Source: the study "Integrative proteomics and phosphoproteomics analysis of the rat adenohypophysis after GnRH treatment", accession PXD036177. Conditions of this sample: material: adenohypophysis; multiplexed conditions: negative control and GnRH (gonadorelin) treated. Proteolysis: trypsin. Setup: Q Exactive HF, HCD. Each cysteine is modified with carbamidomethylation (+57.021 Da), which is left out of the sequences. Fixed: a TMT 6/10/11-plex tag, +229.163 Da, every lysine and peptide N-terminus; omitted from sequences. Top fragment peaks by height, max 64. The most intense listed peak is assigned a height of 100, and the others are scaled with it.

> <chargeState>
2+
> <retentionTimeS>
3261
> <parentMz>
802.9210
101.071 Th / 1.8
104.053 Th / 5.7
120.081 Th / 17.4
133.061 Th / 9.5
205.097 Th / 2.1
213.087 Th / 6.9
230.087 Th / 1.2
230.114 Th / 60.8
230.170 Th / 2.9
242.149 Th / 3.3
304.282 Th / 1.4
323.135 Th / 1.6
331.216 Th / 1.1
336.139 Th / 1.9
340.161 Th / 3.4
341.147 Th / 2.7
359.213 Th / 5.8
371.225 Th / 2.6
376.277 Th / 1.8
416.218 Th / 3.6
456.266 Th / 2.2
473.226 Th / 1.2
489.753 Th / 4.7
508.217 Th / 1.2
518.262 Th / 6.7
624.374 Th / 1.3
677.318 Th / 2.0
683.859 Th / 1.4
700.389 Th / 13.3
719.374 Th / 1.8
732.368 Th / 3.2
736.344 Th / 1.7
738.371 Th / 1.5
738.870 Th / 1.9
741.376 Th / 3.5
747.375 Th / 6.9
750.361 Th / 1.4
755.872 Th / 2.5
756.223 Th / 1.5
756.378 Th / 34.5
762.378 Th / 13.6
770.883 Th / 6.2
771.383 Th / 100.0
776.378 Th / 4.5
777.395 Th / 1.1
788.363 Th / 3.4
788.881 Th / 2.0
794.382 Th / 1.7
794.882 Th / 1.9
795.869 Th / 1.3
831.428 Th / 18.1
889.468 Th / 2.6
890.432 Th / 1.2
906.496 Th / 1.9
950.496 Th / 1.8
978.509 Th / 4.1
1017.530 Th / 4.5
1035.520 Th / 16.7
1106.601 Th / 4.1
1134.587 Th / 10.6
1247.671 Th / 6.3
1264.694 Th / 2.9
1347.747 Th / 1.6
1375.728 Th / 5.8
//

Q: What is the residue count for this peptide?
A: Number of residues: 12.

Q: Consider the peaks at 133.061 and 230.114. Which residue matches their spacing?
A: The interval measures 97.053 and matches proline (P), residue mass 97.053.

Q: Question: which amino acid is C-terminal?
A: Asparagine, written N.

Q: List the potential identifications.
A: EPPFMFGVLQPN
Confidence: high
Other contenders: none

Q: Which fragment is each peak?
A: y_2 230.114, b_5 831.428, Imm-F 120.081, b_7 1035.520, b_4 700.389, b_8 1134.587, y_1 133.061, y_2-NH3 213.087, b_9 1247.671, b_1 359.213, b_10 1375.728, Imm-M 104.053, y_3-H2O 340.161, int(LQ) 242.149, cleaved tag 230.170, y_3-NH3 341.147, b_2 456.266, int(FG) 205.097, int(MFG) 336.139, Imm-Q 101.071, int(PPFM) 473.226, a_1 331.216

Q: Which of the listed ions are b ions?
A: b1, b2, b4, b5, b7, b8, b9 and b10.

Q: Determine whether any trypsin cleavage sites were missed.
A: No missed cleavages.